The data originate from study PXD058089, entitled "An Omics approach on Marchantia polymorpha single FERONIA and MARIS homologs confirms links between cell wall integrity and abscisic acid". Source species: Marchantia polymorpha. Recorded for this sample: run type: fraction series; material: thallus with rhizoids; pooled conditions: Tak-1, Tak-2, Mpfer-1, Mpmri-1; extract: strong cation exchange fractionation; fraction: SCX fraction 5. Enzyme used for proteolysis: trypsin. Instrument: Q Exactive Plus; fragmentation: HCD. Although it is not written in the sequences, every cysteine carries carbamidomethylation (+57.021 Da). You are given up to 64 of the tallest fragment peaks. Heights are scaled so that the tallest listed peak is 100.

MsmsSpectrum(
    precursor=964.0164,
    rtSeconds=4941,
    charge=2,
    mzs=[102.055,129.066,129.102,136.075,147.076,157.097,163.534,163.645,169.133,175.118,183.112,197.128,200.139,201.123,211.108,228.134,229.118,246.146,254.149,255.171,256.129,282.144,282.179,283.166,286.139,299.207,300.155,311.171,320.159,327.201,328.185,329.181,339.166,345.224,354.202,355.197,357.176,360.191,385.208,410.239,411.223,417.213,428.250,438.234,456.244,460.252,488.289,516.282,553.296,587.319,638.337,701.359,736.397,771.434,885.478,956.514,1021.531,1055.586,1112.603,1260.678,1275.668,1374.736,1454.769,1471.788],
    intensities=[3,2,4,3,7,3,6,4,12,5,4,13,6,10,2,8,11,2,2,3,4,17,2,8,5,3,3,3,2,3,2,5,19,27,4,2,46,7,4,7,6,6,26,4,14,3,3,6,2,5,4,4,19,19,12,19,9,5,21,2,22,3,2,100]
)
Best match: EVAGVPVYGVANPTIDGIR (99%)
Calculated monoisotopic mass: 1926.0211 Da; Precursor mass error: -1.5 ppm; Bonds covered: 14 of 18; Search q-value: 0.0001
Interpreted peaks: 102.06 = a1, 129.07 = int AG, 129.10 = int GV-CO, 136.08 = immonium Y, 157.10 = int GV, 169.13 = int VP-CO, 175.12 = y1, 197.13 = int VP, 201.12 = a2, 211.11 = b2-H2O, 228.13 = int VAG, 229.12 = b2, 254.15 = int GVP, 282.14 = b3-H2O, 286.14 = int IDG, 300.16 = b3, 320.16 = int VYG, 327.20 = int VAGV, 329.18 = a4, 339.17 = b4-H2O, 345.22 = y3, 357.18 = b4, 360.19 = int PVY, 417.21 = int PVYG, 428.25 = a5, 438.23 = b5-H2O, 456.24 = b5, 460.25 = y4, 516.28 = int PVYGV, 553.30 = b6, 587.32 = int PVYGVA, 638.34 = y12^2, 736.40 = y14^2, 771.43 = y7, 885.48 = y8, 956.51 = y9, 1055.59 = y10, 1112.60 = y11, 1275.67 = y12, 1374.74 = y13, 1454.77 = y14-NH3, 1471.79 = y14